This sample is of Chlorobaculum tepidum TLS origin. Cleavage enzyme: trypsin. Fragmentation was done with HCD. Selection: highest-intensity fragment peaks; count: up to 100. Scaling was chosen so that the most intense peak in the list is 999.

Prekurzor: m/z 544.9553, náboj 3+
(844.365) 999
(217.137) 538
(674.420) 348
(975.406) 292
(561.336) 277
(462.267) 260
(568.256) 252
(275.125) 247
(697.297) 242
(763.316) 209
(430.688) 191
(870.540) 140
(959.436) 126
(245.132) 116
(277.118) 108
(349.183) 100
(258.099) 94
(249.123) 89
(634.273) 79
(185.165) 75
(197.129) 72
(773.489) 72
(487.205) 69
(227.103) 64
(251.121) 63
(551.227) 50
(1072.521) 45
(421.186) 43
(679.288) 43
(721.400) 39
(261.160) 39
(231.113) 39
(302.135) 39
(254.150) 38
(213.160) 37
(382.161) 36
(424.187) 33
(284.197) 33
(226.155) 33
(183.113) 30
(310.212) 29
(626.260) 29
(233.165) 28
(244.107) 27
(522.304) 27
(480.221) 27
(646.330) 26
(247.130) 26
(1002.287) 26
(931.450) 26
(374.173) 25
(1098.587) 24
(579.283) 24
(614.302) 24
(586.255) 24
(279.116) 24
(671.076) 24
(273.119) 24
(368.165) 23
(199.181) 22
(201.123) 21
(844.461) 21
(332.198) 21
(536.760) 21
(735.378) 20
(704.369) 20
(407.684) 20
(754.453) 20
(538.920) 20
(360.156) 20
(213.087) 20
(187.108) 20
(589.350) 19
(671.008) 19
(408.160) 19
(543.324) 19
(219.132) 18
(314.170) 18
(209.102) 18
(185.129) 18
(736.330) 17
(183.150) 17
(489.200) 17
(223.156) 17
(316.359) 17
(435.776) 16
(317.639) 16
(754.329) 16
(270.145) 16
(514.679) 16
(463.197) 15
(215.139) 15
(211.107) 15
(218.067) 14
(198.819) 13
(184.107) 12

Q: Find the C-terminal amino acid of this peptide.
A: Arginine [R].

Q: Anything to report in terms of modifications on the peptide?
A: None.

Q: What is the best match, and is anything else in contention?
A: HHPDFEPVLVLSSR
Confidence: firm

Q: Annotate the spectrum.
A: b4^2 (244.107) | a2 (247.130) | b2 (275.125) | internal PVL (310.212) | b5^2 (317.639) | y3 (349.183) | internal PDF (360.156) | internal FEP (374.173) | b6^2 (382.161) | b7^2 (430.688) | y8^2 (435.776) | y4 (462.267) | b8^2 (480.221) | b4 (487.205) | internal PDFE (489.200) | b9^2 (536.760) | y5-18 (543.324) | y5 (561.336) | internal PDFEP (586.255) | b5 (634.273) | y6 (674.420) | b6 (763.316) | y7 (773.489) | y8 (870.540) | b8 (959.436) | b9 (1072.521)
Probably co-isolated: IMFEFMDR (2+), giving b2 (245.132) | y3 (421.186) | y4 (568.256) | y5 (697.297) | y6 (844.365) | y7 (975.406)